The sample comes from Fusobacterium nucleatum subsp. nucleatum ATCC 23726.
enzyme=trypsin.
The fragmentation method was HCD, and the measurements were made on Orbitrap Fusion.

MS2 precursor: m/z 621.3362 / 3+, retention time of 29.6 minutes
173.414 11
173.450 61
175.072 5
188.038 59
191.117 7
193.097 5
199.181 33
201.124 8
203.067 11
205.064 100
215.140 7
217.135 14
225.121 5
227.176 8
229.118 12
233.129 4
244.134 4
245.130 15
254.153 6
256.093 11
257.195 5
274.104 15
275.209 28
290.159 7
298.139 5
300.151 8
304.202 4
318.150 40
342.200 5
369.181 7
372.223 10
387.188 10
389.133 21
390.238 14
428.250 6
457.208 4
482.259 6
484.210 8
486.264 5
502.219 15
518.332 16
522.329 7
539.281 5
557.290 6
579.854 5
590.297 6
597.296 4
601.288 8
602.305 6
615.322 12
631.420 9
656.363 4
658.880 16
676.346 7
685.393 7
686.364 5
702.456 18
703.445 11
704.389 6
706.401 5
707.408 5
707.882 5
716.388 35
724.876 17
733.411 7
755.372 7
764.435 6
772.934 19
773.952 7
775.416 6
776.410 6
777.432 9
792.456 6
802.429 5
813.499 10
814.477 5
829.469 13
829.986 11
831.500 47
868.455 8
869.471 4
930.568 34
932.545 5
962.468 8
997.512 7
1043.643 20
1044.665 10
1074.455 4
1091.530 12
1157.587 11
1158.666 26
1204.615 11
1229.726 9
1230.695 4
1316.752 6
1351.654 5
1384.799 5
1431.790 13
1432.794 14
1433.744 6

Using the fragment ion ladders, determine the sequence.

The precursor appears at m/z 621.3362 with charge 3+; its neutral mass is 1860.987 Da.

y ladder, read from the C-terminal end, beginning with water plus a proton (19.018):
y2 275.209: +256.191 = possibly K + K
y3 390.238: +115.029 = D
y4 518.332: +128.094 = K
y5 631.420: +113.088 = L/I
y6 702.456: +71.036 = A
y7 831.500: +129.044 = E
y8 930.568: +99.068 = V
y9 1043.643: +113.075 = L/I
y10 1158.666: +115.023 = D
y12 1316.752: +158.086 = maybe A + S, or G + T; order not shown
y13 1431.790: +115.038 = D
From the last y ion up to MH+: 430.20 = a gap that this step does not resolve

With a proton (1.007) as the starting point, the b ladder from the N-terminus reads:
b2 205.064: +204.057 = maybe G + M(+15.99); order not shown
b3 318.150: +113.086 = L/I

Between the cleavages of b 318.150 and y 1431.790, by the precursor mass: 113.06 = L/I

These singly charged ions give only part of the sequence: (204.057 Da)LLD(158.086 Da)DLVEALKD(256.191 Da). Mass does not tell L from I, so L stands for either.

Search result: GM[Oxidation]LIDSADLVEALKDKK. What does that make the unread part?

204.057 Da is GM[Oxidation], whose residues add up to 204.057.
158.086 Da is SA, whose residues add up to 158.069.
256.191 Da is KK, whose residues add up to 256.190.
The whole peptide comes to 1860.987 Da, against 1860.987 measured.

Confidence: 0.99
Marked peaks: 275.209 = y2 +KK; 390.238 = y3 +D; 518.332 = y4 +K; 631.420 = y5 +L; 702.456 = y6 +A; 831.500 = y7 +E; 930.568 = y8 +V; 1043.643 = y9 +L; 522.329 = y9^2+; 1158.666 = y10 +D; 1229.726 = y11 +A; 1316.752 = y12 +S; 658.880 = y12^2+; 1431.790 = y13 +D; 716.388 = y13^2+; 772.934 = y14^2+ +I; 829.469 = y15^2+ +L; 205.064 = b2 +GM[Oxidation]; 318.150 = b3 +L; 372.223 = y3-18; 813.499 = y7-18; 814.477 = y7-17; 707.882 = y13-17^2+; 254.153 = b3-64; 290.159 = a3; 175.072 = int. DS-28; 199.181 = int. LI-28; 201.124 = int. ID-28; 203.067 = int. DS; 227.176 = int. LI; 229.118 = int. ID; 256.093 = int. DSA-18; 274.104 = int. DSA; 387.188 = int. IDSA; 389.133 = int. DSAD; 428.250 = int. ALKD; 1432.794 = y13 13C